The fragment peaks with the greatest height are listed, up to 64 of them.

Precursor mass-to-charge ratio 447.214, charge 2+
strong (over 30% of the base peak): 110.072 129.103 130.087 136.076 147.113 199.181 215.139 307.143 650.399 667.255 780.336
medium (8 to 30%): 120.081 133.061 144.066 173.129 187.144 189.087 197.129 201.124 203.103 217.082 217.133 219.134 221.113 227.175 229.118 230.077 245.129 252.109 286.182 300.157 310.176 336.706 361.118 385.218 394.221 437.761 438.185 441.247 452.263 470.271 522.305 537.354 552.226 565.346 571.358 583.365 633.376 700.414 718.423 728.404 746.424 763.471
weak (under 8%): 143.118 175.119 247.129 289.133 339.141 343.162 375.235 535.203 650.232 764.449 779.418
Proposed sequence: IIDNMC(+57.02)K, probability 99%
PTMs: carbamidomethylation on C6 | Elemental formula: C36H64N10O12S2 | Explained intensity: 40% | Bonds covered: 6 of 6 | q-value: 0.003 | Residues whose order the peaks leave open: none
Annotation:
mz,ion
667.255,y5
199.181,a2
780.336,y6
307.143,y2
129.103,y1-H2O
147.113,y1
130.087,y1-NH3
552.226,y4
438.185,y3
361.118,DNM internal
227.175,b2
343.162,IDN internal
650.232,y5-NH3
289.133,y2-H2O
535.203,y4-NH3

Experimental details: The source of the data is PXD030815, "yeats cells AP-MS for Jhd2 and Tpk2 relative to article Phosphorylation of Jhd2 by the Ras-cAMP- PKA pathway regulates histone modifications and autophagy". Sample: Saccharomyces cerevisiae. Sample details: material: affinity-purified protein complexes from cell lysate; medium: YPD rich medium; time: grown to OD600 1.0; extract: anti-FLAG or IgG bead affinity purification, on-bead trypsin digest. Protein cleavage by trypsin. Data were collected with HCD fragmentation on Q Exactive HF.